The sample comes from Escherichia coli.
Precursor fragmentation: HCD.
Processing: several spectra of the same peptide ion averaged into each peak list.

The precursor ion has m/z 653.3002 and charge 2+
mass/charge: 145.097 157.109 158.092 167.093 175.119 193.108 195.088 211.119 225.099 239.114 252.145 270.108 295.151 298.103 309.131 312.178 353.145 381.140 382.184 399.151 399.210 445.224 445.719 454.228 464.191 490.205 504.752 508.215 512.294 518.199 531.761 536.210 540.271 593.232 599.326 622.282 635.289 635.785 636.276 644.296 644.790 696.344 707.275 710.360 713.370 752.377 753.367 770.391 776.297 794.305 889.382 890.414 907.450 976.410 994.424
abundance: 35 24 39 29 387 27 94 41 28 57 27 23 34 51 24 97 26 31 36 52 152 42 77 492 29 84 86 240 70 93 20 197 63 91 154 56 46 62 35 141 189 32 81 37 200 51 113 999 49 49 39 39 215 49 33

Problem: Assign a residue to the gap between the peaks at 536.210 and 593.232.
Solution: The interval measures 57.022 and matches glycine (G), residue mass 57.021.

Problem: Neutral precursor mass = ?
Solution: The m/z less the proton mass (1.00728), all multiplied by 2, is 1304.586 Da.

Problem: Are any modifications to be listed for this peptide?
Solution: Modified: yes (cyclisation to pyroglutamate on Q1).

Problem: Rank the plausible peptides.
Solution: Q(pyro)DATHGNSLSHR 0.99

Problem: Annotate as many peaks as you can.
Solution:
mz,ion
175.119,y1
312.178,y2
399.210,y3
512.294,y4
599.326,y5
713.370,y6
770.391,y7
907.450,y8
454.228,y8^2+
504.752,y9^2+
540.271,y10^2+
298.103,b3
399.151,b4
536.210,b5
593.232,b6
707.275,b7
794.305,b8
994.424,b10
157.109,y1-H2O
158.092,y1-NH3
295.151,y2-NH3
382.184,y3-NH3
696.344,y6-NH3
752.377,y7-H2O
753.367,y7-NH3
890.414,y8-NH3
445.224,y8-H2O^2+
445.719,y8-NH3^2+
531.761,y10-NH3^2+
381.140,b4-H2O
518.199,b5-H2O
776.297,b8-H2O
889.382,b9-H2O
976.410,b10-H2O
270.108,a3
508.215,a5
644.296,precursor-H2O^2+
644.790,precursor-NH3^2+
167.093,int. HG-CO
195.088,int. HG
211.119,int. TH-CO
225.099,int. SH
239.114,int. TH
309.131,int. HGN

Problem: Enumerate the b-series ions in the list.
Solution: b3, b4, b5, b6, b7, b8 and b10.

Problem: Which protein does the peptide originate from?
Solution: Large ribosomal subunit protein uL3 (rplC, P60438), residues 130 to 141.

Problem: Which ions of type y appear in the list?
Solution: y1, y2, y3, y4, y5, y6, y7, y8, y9 and y10.

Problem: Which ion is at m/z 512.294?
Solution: m/z 512.294 is labelled y4, which refers to the last 4 residues (LSHR), charge 1+.